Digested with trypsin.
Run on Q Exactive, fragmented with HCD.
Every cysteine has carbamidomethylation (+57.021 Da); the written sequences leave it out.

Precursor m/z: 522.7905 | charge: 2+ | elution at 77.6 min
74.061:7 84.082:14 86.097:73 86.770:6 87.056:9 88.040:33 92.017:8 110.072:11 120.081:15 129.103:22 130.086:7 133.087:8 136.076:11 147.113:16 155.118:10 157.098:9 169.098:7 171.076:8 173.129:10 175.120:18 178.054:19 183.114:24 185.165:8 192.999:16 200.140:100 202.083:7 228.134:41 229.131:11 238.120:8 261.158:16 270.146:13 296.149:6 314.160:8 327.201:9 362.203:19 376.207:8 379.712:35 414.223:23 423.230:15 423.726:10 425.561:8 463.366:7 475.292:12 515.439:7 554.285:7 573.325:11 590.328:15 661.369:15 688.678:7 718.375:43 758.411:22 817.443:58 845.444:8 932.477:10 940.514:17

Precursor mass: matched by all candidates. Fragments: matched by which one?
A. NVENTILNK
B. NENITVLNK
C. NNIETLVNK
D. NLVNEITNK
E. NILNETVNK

Final answer: D, NLVNEITNK. The b and y ions that match come to 2 for A, 2 for B, 2 for C, 8 for D and 4 for E.

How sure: very high, 99%
Fragment ions: y1 147.113 | y2 261.158 | y3 362.203 | y4 475.292 | y6 718.375 | y7 817.443 | b2 228.134 | b3 327.201 | y1-H2O 129.103 | y1-NH3 130.086 | b4-H2O 423.230 | a1 87.056 | a2 200.140 | T immonium 74.061 | K-NH3 immonium 84.082 | L/I immonium 86.097